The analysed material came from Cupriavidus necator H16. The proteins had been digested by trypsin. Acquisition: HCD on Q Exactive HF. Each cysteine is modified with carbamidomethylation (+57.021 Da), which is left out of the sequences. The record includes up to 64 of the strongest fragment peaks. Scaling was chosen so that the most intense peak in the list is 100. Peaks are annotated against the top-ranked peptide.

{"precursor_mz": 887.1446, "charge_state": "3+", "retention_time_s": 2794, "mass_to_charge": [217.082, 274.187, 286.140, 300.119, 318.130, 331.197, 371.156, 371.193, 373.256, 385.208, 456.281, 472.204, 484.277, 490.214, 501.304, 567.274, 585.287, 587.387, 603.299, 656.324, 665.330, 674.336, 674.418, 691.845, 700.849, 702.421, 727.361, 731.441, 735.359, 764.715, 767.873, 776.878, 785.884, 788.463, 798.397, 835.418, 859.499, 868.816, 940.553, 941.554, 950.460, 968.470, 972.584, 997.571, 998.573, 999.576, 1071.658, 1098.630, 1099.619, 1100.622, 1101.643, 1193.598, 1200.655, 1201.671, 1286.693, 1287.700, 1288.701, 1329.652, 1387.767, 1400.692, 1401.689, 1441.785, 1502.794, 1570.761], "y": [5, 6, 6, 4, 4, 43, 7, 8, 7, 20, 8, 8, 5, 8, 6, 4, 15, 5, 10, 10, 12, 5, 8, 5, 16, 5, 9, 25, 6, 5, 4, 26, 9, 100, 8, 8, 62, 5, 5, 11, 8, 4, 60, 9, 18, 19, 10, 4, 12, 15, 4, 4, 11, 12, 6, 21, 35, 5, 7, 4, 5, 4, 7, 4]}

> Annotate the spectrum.
274.187 is y2 +VR; 373.256 is y3 +V; 587.387 is y5 +TL; 674.418 is y6 +S; 731.441 is y7 +G; 788.463 is y8 +G; 859.499 is y9 +A; 972.584 is y10 +L; 1071.658 is y11 +V; 217.082 is b2 +TD; 318.130 is b3 +T; 490.214 is b5 +AT; 603.299 is b6 +I; 674.336 is b7 +A; 1329.652 is b13; 665.330 is b13++; 1400.692 is b14 +A; 700.849 is b14++; 300.119 is b3-H2O; 371.156 is b4-H2O; 472.204 is b5-H2O; 585.287 is b6-H2O; 656.324 is b7-H2O; 691.845 is b14-H2O++; 735.359 is b15-H2O++; 1570.761 is b16-H2O; 785.884 is b16-H2O++; 835.418 is b17-H2O++; 1401.689 is b14 isotope

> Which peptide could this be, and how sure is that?
TDTATIADKPSVEASTVLAGGSTLVVR (near certain)

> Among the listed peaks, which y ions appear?
y2, y3, y5, y6, y7, y8, y9, y10 and y11.

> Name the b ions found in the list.
b2, b3, b5, b6, b7, b13 and b14.